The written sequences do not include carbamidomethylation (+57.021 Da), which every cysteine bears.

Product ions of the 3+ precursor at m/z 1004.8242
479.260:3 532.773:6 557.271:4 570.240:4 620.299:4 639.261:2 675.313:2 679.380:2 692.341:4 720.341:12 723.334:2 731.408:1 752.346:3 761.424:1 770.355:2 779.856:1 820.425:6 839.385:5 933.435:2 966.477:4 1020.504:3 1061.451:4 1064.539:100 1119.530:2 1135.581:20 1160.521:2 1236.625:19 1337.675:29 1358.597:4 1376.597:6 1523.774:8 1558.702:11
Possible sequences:
#1 WGAELYPEDVESLSVTTAPFTVQTSER: 0.90
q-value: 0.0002; Order not shown by the fragments: W1-L5, P7-D9, E11-S12, S14-V15, P19-F20, T21-V22, Q23-R27
Annotated peaks: y5 (620.299), y7 (820.425), y9 (1064.539), y9²⁺ (532.773), y10 (1135.581), y11 (1236.625), y12 (1337.675), y14 (1523.774), b5 (557.271), b6 (720.341), b9 (1061.451), b10 (1160.521), b12 (1376.597), b12-H2O (1358.597), b14-H2O (1558.702), a6 (692.341), int. PEDVE (570.240)

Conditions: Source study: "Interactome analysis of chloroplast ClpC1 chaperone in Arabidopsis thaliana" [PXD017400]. Species: Arabidopsis thaliana. Sample conditions: material: rosette leaf, StrepTactin affinity eluate. The protein sample was treated with trypsin for digestion. Instrument = Q Exactive.